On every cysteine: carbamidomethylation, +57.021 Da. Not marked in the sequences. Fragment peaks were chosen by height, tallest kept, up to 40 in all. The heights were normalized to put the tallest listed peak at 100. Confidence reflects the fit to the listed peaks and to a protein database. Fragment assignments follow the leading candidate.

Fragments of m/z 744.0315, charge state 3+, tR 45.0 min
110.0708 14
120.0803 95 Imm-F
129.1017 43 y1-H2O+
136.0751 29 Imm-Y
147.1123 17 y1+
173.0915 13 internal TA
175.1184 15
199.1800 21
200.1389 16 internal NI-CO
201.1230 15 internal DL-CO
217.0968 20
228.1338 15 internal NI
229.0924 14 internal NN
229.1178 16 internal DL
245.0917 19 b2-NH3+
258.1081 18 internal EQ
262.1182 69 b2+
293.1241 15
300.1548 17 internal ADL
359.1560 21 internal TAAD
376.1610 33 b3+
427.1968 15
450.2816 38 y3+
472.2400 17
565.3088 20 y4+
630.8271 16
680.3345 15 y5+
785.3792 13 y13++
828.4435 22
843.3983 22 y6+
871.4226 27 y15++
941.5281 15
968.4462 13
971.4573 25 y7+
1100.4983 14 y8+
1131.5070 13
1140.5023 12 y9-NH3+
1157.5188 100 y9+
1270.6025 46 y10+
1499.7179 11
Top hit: FNNITAADLLGEQYDDFRK
Probability correct: 99%
Alternatives: none
PTMs: none; Formula: C99H148N26O33; Monoisotopic mass: 2229.0702 Da; Precursor error: +1.1 ppm; Intensity explained: 79%; Precursor neutral mass: 2229.073 Da

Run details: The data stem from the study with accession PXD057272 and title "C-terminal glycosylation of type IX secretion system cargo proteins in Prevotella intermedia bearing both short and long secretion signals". Sample species: Prevotella intermedia ATCC 25611 = DSM 20706. Conditions of this sample: strain: ATCC 25611; medium: brain-heart infusion and tryptic soy broth with hemin, vitamin K and cysteine; time: 24 h growth. Proteins were subjected to digestion with trypsin. Note that the instrument was Orbitrap Fusion Lumos.